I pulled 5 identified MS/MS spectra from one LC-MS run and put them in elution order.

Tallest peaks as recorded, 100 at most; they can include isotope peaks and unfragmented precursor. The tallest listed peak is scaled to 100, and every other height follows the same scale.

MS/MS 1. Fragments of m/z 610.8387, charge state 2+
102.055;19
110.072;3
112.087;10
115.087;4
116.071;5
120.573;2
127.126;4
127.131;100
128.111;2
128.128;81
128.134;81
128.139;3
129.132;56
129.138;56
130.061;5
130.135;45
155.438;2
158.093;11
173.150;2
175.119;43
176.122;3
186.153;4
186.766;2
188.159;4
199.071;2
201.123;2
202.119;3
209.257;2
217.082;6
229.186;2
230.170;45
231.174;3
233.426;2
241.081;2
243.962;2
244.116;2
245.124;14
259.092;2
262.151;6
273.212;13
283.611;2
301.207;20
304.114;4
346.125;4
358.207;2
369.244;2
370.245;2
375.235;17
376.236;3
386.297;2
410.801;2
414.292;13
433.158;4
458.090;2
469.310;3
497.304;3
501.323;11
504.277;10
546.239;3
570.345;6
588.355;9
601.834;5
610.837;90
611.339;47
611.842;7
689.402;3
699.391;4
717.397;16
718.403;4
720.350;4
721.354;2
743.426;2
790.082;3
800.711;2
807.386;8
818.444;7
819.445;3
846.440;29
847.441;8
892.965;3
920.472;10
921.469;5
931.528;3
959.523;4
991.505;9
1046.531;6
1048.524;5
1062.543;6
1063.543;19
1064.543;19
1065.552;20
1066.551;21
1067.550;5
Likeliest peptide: (+229.16)-ALSSEELSR
Match confidence: secure
Competing matches: none
Modifications: a TMT 6/10/11-plex tag on the N-terminus
Calculated monoisotopic mass: 1219.6611 Da
Precursor error: +1.4 ppm
Bonds covered: 8 of 8
Taxon: Oryctolagus cuniculus
Assignments: 102.06 Imm-E; 112.09 Imm-R-17; 127.13 reporter; 127.13 reporter; 128.13 reporter; 128.13 reporter; 128.14 reporter; 129.13 reporter; 129.14 reporter; 130.14 reporter; 158.09 y(1)-17; 175.12 y(1); 176.12 y(1) isotope; 199.07 int. SE-18; 201.12 int. LS; 217.08 int. SE; 230.17 tag ion; 231.17 tag ion isotope; 241.08 int. EE-18; 245.12 y(2)-17; 259.09 int. EE; 262.15 y(2); 273.21 a(1); 301.21 b(1); 304.11 int. SSE; 346.13 int. SEE; 358.21 y(3)-17; 375.24 y(3); 376.24 y(3) isotope; 386.30 a(2); 414.29 b(2); 433.16 int. SSEE; 501.32 b(3); 504.28 y(4); 570.35 b(4)-18; 588.36 b(4); 601.83 precursor-18^2; 610.84 precursor^2; 611.34 precursor^2 isotope; 611.84 precursor^2 2nd isotope; 689.40 a(5); 699.39 b(5)-18; 717.40 b(5); 718.40 b(5) isotope; 720.35 y(6); 721.35 y(6) isotope; 807.39 y(7); 818.44 a(6); 819.45 a(6) isotope; 846.44 b(6); 847.44 b(6) isotope; 920.47 y(8); 921.47 y(8) isotope; 931.53 a(7); 959.52 b(7)

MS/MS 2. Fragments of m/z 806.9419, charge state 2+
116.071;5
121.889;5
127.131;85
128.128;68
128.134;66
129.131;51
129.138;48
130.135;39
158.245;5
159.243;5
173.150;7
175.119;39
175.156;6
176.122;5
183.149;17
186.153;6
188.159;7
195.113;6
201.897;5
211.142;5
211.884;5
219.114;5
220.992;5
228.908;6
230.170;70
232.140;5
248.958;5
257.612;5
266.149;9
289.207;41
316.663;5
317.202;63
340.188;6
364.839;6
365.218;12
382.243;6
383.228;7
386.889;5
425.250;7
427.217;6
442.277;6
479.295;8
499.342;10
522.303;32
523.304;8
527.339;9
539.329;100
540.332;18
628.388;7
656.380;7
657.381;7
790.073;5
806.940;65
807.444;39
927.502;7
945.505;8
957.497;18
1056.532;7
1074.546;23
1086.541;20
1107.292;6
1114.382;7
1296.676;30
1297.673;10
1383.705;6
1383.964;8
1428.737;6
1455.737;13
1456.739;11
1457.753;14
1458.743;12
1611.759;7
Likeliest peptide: (+229.16)-SPIESTTEPPAVR
Match confidence: secure
Competing matches: none
Modifications: a TMT 6/10/11-plex tag on the N-terminus
Calculated monoisotopic mass: 1611.8671 Da
Precursor error: +1.3 ppm
Bonds covered: 7 of 12
Assignments: 127.13 reporter; 128.13 reporter; 128.13 reporter; 129.13 reporter; 129.14 reporter; 130.14 reporter; 175.12 y(1); 176.12 y(1) isotope; 183.15 int. PI-28; 195.11 int. PP; 211.14 int. PI; 230.17 tag ion; 266.15 int. PPA; 289.21 a(1); 317.20 b(1); 340.19 int. PIE; 365.22 int. PPAV; 425.25 y(4)-17; 427.22 int. PIES; 442.28 y(4); 499.34 a(3); 522.30 y(5)-17; 523.30 y(5)-17 isotope; 527.34 b(3); 539.33 y(5); 540.33 y(5) isotope; 628.39 a(4); 656.38 b(4); 806.94 precursor^2; 807.44 precursor^2 isotope; 927.50 b(7)-18; 945.51 b(7); 957.50 y(9); 1056.53 b(8)-18; 1074.55 b(8); 1086.54 y(10); 1296.68 y(12); 1297.67 y(12) isotope

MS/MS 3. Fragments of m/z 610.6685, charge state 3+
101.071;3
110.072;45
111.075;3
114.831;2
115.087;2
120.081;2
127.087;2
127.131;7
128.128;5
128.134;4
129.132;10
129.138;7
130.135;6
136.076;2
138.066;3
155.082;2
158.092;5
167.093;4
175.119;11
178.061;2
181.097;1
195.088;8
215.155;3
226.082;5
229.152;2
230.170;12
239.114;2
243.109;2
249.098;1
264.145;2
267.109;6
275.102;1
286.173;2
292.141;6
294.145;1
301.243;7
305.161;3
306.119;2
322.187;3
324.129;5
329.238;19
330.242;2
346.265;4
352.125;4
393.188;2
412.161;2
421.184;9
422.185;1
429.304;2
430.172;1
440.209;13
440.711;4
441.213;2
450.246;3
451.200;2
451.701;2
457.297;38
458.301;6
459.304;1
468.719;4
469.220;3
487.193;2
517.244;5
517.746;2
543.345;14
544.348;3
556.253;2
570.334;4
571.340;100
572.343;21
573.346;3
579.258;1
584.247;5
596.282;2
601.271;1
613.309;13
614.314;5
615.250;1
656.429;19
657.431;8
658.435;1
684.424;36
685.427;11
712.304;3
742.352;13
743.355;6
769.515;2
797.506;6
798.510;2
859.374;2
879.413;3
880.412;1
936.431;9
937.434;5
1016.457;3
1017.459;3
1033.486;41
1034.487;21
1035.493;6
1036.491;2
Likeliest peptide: (+229.16)-VQNLIPGHEYQFR
Match confidence: secure
Competing matches: none
Modifications: a TMT 6/10/11-plex tag on the N-terminus
Calculated monoisotopic mass: 1828.9787 Da
Precursor error: +2.7 ppm
Bonds covered: 12 of 12
Assignments: 101.07 Imm-Q; 110.07 Imm-H; 111.08 Imm-H isotope; 120.08 Imm-F; 127.09 int. PG-28; 127.13 reporter; 128.13 reporter; 128.13 reporter; 129.13 reporter; 129.14 reporter; 130.14 reporter; 136.08 Imm-Y; 155.08 int. PG; 158.09 y(1)-17; 167.09 int. GH-28; 175.12 y(1); 195.09 int. GH; 230.17 tag ion; 239.11 int. HE-28; 243.11 int. QN; 249.10 int. HE-18; 267.11 int. HE; 292.14 int. PGH; 301.24 a(1); 305.16 y(2)-17; 306.12 int. GHE-18; 322.19 y(2); 324.13 int. GHE; 329.24 b(1); 330.24 b(1) isotope; 412.16 int. HEY-18; 421.18 int. PGHE; 422.19 int. PGHE isotope; 429.30 a(2); 430.17 int. HEY; 440.21 y(6)^2; 440.71 y(6)^2 isotope; 441.21 y(6)^2 2nd isotope; 450.25 y(3); 457.30 b(2); 458.30 b(2) isotope; 459.30 b(2) 2nd isotope; 468.72 y(7)^2; 469.22 y(7)^2 isotope; 487.19 int. GHEY; 517.24 y(8)^2; 517.75 y(8)^2 isotope; 543.35 a(3); 544.35 a(3) isotope; 571.34 b(3); 572.34 b(3) isotope; 573.35 b(3) 2nd isotope; 584.25 int. PGHEY; 596.28 y(4)-17; 613.31 y(4); 614.31 y(4) isotope; 656.43 a(4); 657.43 a(4) isotope; 658.44 a(4) 2nd isotope; 684.42 b(4); 685.43 b(4) isotope; 712.30 int. PGHEYQ; 742.35 y(5); 743.36 y(5) isotope; 769.52 a(5); 797.51 b(5); 798.51 b(5) isotope; 879.41 y(6); 880.41 y(6) isotope; 936.43 y(7); 937.43 y(7) isotope; 1016.46 y(8)-17; 1017.46 y(8)-17 isotope; 1033.49 y(8); 1034.49 y(8) isotope; 1035.49 y(8) 2nd isotope; 1036.49 y(8) 3rd isotope

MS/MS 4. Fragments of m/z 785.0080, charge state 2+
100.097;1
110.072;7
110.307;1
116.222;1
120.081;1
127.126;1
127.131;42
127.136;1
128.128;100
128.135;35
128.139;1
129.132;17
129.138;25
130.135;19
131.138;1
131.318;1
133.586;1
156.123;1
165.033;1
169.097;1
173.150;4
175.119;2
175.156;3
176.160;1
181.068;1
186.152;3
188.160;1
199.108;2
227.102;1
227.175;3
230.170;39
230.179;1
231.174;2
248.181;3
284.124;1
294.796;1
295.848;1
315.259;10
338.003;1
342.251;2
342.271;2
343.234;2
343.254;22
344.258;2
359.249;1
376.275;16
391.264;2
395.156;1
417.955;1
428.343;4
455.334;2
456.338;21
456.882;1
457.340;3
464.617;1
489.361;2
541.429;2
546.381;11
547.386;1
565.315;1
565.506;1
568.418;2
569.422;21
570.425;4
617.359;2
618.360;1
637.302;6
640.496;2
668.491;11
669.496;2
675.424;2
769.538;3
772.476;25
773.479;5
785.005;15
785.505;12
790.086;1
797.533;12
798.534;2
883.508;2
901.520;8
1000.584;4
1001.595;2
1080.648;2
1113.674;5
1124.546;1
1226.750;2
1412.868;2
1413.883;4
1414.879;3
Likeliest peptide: (+229.16)-LLLVEPEGIK(+229.16)
Match confidence: secure
Competing matches: none
Modifications: a TMT 6/10/11-plex tag on the N-terminus and a TMT 6/10/11-plex tag on K10
Calculated monoisotopic mass: 1567.9955 Da
Precursor error: +3.8 ppm
Bonds covered: 9 of 9
Assignments: 127.13 reporter; 127.13 reporter; 127.14 reporter; 128.13 reporter; 128.14 reporter; 128.14 reporter; 129.13 reporter; 129.14 reporter; 130.14 reporter; 131.14 reporter; 199.11 int. EP-28; 227.10 int. EP; 227.18 int. LL; 230.17 tag ion; 231.17 tag ion isotope; 284.12 int. PEG; 315.26 a(1); 343.25 b(1); 344.26 b(1) isotope; 359.25 y(1)-17; 376.28 y(1); 428.34 a(2); 456.34 b(2); 457.34 b(2) isotope; 489.36 y(2); 541.43 a(3); 546.38 y(3); 547.39 y(3) isotope; 569.42 b(3); 570.43 b(3) isotope; 640.50 a(4); 668.49 b(4); 669.50 b(4) isotope; 675.42 y(4); 769.54 a(5); 772.48 y(5); 773.48 y(5) isotope; 785.01 precursor^2; 785.51 precursor^2 isotope; 797.53 b(5); 798.53 b(5) isotope; 883.51 y(6)-18; 901.52 y(6); 1000.58 y(7); 1001.60 y(7) isotope; 1080.65 b(8); 1113.67 y(8); 1226.75 y(9)

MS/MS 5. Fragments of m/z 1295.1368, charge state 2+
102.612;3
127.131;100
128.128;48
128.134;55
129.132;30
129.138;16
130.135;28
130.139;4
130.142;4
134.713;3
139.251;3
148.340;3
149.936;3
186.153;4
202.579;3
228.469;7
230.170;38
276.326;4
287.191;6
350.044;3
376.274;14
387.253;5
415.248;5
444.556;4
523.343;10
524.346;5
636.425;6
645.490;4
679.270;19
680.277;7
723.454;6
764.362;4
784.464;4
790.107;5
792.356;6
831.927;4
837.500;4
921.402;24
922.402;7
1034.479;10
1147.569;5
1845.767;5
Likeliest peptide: (+229.16)-GQC(+45.99)DLELINVC(+45.99)NENSLFK(+229.16)
Match confidence: secure
Competing matches: none
Modifications: a TMT 6/10/11-plex tag on the N-terminus, methylthio (MMTS) blocking on C3, methylthio (MMTS) blocking on C11 and a TMT 6/10/11-plex tag on K18
Calculated monoisotopic mass: 2588.2513 Da
Precursor error: +3.0 ppm
Bonds covered: 12 of 17
Taxon: Oryctolagus cuniculus
Assignments: 127.13 reporter; 128.13 reporter; 128.13 reporter; 129.13 reporter; 129.14 reporter; 130.14 reporter; 130.14 reporter; 130.14 reporter; 230.17 tag ion; 287.19 b(1); 376.27 y(1); 387.25 a(2); 415.25 b(2); 523.34 y(2); 524.35 y(2) isotope; 636.43 y(3); 679.27 b(4); 680.28 b(4) isotope; 723.45 y(4); 764.36 a(5); 792.36 b(5); 837.50 y(5); 921.40 b(6); 922.40 b(6) isotope; 1034.48 b(7); 1147.57 b(8)

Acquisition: The sample under study is from Oryctolagus cuniculus. Sample details: strain: New Zealand White; material: left ventricular myocardium; tmt channels: daunorubicin-treated and saline control, 3 animals each. The digesting enzyme was trypsin. Setup: Q Exactive, HCD.